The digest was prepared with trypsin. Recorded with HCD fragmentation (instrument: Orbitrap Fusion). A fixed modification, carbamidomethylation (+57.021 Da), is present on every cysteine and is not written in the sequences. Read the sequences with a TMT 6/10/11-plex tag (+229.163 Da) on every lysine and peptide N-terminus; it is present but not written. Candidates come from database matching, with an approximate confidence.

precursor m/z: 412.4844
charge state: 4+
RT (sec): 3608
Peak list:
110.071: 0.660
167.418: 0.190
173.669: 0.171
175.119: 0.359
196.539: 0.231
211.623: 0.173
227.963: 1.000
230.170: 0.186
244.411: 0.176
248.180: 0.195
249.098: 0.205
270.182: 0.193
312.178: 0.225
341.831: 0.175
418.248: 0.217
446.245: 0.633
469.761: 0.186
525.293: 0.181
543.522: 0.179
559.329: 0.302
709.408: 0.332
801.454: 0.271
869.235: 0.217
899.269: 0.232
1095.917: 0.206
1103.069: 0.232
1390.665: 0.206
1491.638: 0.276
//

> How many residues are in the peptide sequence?
12 amino acid residues.

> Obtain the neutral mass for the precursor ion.
M = (m/z − 1.00728) × 4 = 1645.908 Da.

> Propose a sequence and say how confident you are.
1. SEIIEHLANVHR (0.99)

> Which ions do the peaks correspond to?
110.071 imm(H) | 175.119 y1 | 230.170 whole tag | 312.178 y2 | 418.248 a2 | 446.245 b2 | 469.761 b6^2+ | 525.293 y4 | 559.329 b3 | 709.408 y6 | 801.454 b5

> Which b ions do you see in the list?
b2, b3, b5 and b6.